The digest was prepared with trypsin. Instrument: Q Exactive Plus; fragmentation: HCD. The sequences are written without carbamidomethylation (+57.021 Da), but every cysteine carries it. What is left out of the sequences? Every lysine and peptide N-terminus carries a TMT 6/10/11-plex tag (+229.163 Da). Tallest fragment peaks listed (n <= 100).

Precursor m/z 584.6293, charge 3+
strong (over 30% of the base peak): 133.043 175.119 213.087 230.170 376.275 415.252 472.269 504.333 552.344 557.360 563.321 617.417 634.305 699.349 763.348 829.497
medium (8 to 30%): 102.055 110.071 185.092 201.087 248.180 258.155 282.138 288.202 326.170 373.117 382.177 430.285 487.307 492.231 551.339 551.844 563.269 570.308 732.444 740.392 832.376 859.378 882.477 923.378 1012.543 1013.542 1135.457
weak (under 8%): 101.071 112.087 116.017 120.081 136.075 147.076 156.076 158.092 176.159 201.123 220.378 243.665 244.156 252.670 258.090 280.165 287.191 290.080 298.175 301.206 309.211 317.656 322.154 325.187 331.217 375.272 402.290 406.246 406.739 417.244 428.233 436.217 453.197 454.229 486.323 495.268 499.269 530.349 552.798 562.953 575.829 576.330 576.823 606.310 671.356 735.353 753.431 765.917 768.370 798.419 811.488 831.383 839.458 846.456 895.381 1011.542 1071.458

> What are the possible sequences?
M[+15.9949]DAAECPDLQK
Confidence in the match: 0.99

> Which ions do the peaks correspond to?
101.071 is imm. Q; 102.055 is imm. E; 133.043 is imm. C(cam); 230.170 is cleaved tag; 244.156 is y2-NH3++; 252.670 is y2++; 309.211 is y3++; 326.170 is internal PDL; 373.117 is internal CPD; 376.275 is y1; 406.246 is y5-H2O++; 406.739 is y5-NH3++; 415.252 is y5++; 428.233 is b2-CH4SO; 454.229 is internal PDLQ; 486.323 is y2-H2O; 487.307 is y2-NH3; 492.231 is b2; 495.268 is y6++; 499.269 is b3-CH4SO; 504.333 is y2; 563.269 is b3; 570.308 is b4-CH4SO; 606.310 is a4; 617.417 is y3; 634.305 is b4; 699.349 is b5-CH4SO; 732.444 is y4; 735.353 is a5; 763.348 is b5; 811.488 is y5-H2O; 829.497 is y5; 859.378 is b6-CH4SO; 895.381 is a6; 923.378 is b6; 1071.458 is b8-CH4SO; 1135.457 is b8

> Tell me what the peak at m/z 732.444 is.
That's y4 at m/z 732.444, in other words the last 4 residues (DLQK), charge 1+.